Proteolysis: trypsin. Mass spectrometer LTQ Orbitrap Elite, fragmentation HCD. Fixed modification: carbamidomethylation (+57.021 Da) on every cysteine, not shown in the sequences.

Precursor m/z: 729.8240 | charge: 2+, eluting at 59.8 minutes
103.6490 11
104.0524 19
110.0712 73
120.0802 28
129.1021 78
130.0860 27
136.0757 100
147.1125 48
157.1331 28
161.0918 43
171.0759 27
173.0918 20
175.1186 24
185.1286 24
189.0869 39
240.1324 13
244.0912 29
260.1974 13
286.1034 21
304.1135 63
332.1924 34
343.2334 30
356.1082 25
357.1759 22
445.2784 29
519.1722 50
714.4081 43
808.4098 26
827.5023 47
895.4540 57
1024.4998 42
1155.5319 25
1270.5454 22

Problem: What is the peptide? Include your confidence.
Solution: TSDMESTFDLGQK
Confidence in the match: almost certain, 99%
Also possible: none close

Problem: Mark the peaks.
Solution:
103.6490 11 ?
104.0524 19 imm M
110.0712 73 ?
120.0802 28 imm F
129.1021 78 y1-H2O
130.0860 27 y1-NH3
136.0757 100 ?
147.1125 48 y1
157.1331 28 ?
161.0918 43 a2
171.0759 27 b2-H2O
173.0918 20 ?
175.1186 24 ?
185.1286 24 ?
189.0869 39 b2
240.1324 13 ?
244.0912 29 ?
260.1974 13 ?
286.1034 21 b3-H2O
304.1135 63 b3
332.1924 34 y3
343.2334 30 ?
356.1082 25 ?
357.1759 22 ?
445.2784 29 y4
519.1722 50 ?
714.4081 43 ?
808.4098 26 y7
827.5023 47 ?
895.4540 57 y8
1024.4998 42 y9
1155.5319 25 y10
1270.5454 22 y11

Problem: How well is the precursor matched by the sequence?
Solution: Referenced to the computed m/z of 729.8245, the error is -0.7 ppm.

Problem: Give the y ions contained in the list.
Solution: y1, y3, y4, y7, y8, y9, y10 and y11.